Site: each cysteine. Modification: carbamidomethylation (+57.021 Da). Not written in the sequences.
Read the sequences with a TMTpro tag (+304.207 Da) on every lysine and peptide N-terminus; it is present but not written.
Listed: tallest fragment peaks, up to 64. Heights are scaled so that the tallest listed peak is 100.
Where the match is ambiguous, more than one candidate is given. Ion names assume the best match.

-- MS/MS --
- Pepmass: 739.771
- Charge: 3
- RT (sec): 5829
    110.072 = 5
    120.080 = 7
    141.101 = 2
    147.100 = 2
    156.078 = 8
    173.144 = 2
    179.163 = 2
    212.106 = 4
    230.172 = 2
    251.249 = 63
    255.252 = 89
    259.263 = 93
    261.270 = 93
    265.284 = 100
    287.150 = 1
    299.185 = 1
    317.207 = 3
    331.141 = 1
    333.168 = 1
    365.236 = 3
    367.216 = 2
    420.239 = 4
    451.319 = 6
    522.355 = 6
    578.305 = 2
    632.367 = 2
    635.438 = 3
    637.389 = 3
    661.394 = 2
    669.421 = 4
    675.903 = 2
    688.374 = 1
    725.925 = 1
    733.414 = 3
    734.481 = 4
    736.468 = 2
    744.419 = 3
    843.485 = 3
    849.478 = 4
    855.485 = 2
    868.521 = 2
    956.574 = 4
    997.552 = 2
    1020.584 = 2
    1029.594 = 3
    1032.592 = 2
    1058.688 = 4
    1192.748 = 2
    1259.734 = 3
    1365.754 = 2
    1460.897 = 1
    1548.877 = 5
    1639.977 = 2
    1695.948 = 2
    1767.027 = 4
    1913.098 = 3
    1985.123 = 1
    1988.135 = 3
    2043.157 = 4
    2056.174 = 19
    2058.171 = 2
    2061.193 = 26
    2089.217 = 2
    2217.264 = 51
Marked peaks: {"451.319": "y(1) +K", "522.355": "y(2) +A", "669.421": "y(3) +F", "868.521": "y(5) +QA", "997.552": "y(6) +E", "1639.977": "y(9) +KPL", "578.305": "b(3) +GSE", "1548.877": "b(9)", "1695.948": "b(10) +F", "120.080": "imm F"}
Plausible peptides:
  GSEKPLEQAFAK 90%
Mods: only the fixed ones
Calculated monoisotopic mass: 2216.2987 Da
Share of listed intensity explained: 5%
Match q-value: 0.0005
Order taken from the database: G1-E3, K4-L6, Q8-A9
Likely also present: DPNIVIAK/2 at m/z 739.47, with y(3) 635.438, b(4) 744.419, b(5) 843.485, b(6) 956.574, y(7) 1058.688

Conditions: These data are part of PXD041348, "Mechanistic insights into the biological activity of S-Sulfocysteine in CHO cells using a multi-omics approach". Organism(s): Cricetulus griseus. Sample conditions: run type: fraction series; strain: CHO-K1 GS; material: cells; extract: tryptic peptides, high pH reversed-phase fraction; fraction: fraction 3. Protein cleavage by trypsin. Acquisition was done on timsTOF Pro.